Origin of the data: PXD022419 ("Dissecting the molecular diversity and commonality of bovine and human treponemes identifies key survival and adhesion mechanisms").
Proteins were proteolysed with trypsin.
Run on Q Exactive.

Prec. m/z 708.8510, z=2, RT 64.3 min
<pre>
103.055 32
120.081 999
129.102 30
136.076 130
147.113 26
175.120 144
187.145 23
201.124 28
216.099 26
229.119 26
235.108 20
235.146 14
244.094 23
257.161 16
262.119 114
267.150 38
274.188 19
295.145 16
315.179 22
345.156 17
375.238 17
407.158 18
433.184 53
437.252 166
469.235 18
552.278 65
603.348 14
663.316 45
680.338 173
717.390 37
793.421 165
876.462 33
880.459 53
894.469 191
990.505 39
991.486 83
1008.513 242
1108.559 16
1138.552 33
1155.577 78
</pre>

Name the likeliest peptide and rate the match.
GGFFNTIQDYVR
Estimated probability: 99%

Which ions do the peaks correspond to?
175.120,y1
274.188,y2
437.252,y3
552.278,y4
680.338,y5
793.421,y6
894.469,y7
1008.513,y8
1155.577,y9
262.119,b3
257.161,y2-NH3
663.316,y5-NH3
876.462,y7-H2O
990.505,y8-H2O
991.486,y8-NH3
1138.552,y9-NH3
216.099,internal NT
244.094,internal QD
267.150,internal FF-CO
295.145,internal FF
407.158,internal QDY
120.081,Imm-F
136.076,Imm-Y
Probably co-isolated: GSIPHINSVIDIYNVESLR/3 at m/z 709.38, with y3 375.238, y5 603.348, y6 717.390, y7 880.459, y9 1108.559